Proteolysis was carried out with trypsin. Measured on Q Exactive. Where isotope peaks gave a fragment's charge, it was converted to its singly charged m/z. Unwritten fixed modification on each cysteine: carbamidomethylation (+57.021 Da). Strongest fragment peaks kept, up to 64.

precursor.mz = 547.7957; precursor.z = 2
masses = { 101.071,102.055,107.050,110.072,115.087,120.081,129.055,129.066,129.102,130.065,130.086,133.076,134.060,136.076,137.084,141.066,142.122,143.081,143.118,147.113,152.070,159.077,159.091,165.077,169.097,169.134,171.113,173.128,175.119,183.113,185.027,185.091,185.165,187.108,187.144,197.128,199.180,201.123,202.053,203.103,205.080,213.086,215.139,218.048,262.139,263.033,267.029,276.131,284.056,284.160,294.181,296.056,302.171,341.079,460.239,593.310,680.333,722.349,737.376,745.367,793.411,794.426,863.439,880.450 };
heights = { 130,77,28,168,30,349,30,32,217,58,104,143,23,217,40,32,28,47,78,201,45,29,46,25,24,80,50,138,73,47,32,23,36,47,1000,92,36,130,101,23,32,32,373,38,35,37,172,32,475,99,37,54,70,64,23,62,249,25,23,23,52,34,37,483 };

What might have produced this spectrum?
TLSLSGNQFK
How sure: firm
Competing matches: none found

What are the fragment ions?
101.071,imm Q
120.081,imm F
129.102,y(1)-H2O
130.086,y(1)-NH3
147.113,y(1)
173.128,internal LS-CO
183.113,internal LS-H2O
187.144,a(2)
197.128,b(2)-H2O
201.123,internal LS
215.139,b(2)
284.160,b(3)-H2O
294.181,y(2)
302.171,b(3)
593.310,y(5)
680.333,y(6)
880.450,y(8)

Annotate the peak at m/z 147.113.
The m/z 147.113 peak is y(1), meaning the last residue (K), charge 1+.